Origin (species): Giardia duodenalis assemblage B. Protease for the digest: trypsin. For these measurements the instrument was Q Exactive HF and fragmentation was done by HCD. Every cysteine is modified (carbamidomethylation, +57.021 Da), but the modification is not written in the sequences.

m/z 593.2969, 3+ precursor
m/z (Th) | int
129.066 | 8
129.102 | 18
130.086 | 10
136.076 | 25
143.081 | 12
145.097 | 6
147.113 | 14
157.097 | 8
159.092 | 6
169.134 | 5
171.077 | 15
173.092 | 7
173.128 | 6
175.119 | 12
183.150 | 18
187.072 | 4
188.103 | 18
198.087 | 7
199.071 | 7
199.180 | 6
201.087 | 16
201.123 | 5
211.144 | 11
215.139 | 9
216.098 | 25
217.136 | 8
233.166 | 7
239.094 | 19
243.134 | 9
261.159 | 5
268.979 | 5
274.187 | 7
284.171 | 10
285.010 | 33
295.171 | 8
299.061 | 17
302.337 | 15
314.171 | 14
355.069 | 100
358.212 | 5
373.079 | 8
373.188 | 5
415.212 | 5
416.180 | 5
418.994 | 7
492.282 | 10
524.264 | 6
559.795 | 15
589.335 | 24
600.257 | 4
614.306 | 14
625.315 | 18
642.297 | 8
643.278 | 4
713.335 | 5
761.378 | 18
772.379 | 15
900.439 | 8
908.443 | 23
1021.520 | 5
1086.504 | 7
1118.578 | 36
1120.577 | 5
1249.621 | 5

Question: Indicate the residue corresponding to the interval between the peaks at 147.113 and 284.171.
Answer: A residue mass of 137.059, that of histidine (H), matches the observed gap of 137.058.

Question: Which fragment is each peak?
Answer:
147.113 → y1
284.171 → y2
415.212 → y3
614.306 → y5
761.378 → y6
908.443 → y7
1021.520 → y8
1118.578 → y9
559.795 → y9^2
1249.621 → y10
625.315 → y10^2
216.098 → b2
416.180 → b4
129.102 → y1-H2O
130.086 → y1-NH3
198.087 → b2-H2O
199.071 → b2-NH3
642.297 → b6-H2O
643.278 → b6-NH3
188.103 → a2
314.171 → internal-AEI
358.212 → internal-PLF

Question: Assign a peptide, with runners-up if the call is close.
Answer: NTAEIMPLFFAQMHK
Assignment confidence: 0.99

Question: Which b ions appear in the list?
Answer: b2 and b4.

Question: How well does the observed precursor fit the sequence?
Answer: Calc. m/z 593.2970, error -0.1 ppm.